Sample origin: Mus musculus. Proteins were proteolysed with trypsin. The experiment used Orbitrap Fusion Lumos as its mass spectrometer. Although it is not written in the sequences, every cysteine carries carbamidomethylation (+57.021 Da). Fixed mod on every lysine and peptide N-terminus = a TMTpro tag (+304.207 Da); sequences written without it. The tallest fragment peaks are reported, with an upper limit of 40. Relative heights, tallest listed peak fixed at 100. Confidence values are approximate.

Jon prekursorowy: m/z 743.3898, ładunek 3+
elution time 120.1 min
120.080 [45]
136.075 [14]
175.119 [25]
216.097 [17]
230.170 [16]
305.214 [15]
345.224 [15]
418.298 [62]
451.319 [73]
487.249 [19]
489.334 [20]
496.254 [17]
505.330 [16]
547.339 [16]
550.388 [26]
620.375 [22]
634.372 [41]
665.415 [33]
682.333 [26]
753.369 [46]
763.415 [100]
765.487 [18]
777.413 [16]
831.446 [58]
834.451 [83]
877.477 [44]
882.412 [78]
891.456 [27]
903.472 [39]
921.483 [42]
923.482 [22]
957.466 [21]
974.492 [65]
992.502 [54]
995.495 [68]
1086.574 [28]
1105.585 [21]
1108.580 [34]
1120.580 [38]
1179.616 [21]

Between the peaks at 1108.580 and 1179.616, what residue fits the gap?
The interval measures 71.036 and matches alanine (A), residue mass 71.037.

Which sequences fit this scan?
LSEEASQALIEAYVNMR [99%]

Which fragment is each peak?
136.08 imm Y; 175.12 y1; 216.10 int. SQ; 305.21 cleaved tag; 418.30 b1; 505.33 b2; 634.37 b3; 682.33 y5; 753.37 y6; 763.42 b4; 834.45 b5; 882.41 y7; 903.47 b6-H2O; 921.48 b6; 995.50 y8; 1108.58 y9; 1120.58 b8; 1179.62 y10

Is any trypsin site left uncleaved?
Count: 0.

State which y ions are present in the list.
y1, y5, y6, y7, y8, y9 and y10.

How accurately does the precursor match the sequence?
Compared with the calculated m/z (743.3899), the error amounts to -0.2 ppm.